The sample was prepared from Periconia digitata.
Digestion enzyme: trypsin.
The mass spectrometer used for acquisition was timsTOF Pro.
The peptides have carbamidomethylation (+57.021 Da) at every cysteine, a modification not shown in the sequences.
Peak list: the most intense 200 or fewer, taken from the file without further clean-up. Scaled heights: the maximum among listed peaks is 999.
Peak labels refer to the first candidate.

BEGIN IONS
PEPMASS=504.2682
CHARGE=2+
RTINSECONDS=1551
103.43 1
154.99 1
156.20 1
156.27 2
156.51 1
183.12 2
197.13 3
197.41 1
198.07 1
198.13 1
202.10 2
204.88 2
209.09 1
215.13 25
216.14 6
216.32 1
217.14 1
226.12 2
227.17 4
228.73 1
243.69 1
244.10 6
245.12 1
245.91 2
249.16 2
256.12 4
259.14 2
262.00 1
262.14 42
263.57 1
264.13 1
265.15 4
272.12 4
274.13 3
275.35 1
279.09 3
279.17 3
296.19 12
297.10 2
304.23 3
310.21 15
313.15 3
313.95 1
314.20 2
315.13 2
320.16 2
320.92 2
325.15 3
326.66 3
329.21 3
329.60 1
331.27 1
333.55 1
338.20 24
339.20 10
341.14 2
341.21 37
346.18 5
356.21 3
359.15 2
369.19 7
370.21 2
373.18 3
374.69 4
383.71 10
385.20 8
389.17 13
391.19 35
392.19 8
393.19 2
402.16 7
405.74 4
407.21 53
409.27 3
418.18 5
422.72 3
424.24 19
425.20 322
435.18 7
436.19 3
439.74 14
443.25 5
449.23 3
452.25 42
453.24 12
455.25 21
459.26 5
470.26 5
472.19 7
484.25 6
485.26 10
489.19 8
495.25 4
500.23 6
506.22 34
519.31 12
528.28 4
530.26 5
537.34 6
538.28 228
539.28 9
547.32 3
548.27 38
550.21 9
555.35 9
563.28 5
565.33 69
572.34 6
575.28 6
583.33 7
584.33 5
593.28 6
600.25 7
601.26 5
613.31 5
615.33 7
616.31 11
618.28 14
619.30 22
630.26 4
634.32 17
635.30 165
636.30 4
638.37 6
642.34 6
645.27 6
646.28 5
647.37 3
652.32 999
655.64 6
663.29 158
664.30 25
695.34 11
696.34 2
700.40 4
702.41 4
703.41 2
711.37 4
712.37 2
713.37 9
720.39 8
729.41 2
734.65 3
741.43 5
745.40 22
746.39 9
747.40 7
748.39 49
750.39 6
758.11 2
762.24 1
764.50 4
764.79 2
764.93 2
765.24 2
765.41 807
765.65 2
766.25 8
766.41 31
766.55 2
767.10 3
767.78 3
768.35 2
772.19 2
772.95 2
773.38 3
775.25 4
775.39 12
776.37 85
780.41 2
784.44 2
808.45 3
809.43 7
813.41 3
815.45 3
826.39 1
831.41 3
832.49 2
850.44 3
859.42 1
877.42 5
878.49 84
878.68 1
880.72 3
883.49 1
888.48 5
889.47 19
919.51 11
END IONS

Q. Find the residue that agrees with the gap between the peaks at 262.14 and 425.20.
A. The interval measures 163.06 and matches tyrosine (Y), residue mass 163.06.

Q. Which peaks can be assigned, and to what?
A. 262.14 y2 +DK, 425.20 y3 +Y, 538.28 y4 +I, 652.32 y5 +N, 326.66 y5²⁺, 765.41 y6 +I, 878.49 y7 +L, 439.74 y7²⁺, 356.21 b3 +ELI, 470.26 b4 +N, 583.33 b5 +I, 634.32 y5-H2O, 635.30 y5-NH3, 748.39 y6-NH3, 374.69 y6-NH3²⁺, 338.20 b3-H2O, 452.25 b4-H2O, 565.33 b5-H2O, 215.13 a2, 227.17 int LI, 279.09 int YD, 341.21 int LIN, 391.19 int NIY, 506.22 int NIYD, 216.14 a2 isotope, 217.14 a2 2nd isotope, 339.20 b3-H2O isotope, 392.19 int NIY isotope, 539.28 y4 isotope, 584.33 b5 isotope, 636.30 y5-NH3 isotope, 766.41 y6 isotope

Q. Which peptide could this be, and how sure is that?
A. ELINIYDK
Match confidence: near certain, 99%

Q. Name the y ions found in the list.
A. y2, y3, y4, y5, y6 and y7.

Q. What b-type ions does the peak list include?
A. b3, b4 and b5.

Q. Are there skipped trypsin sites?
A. None.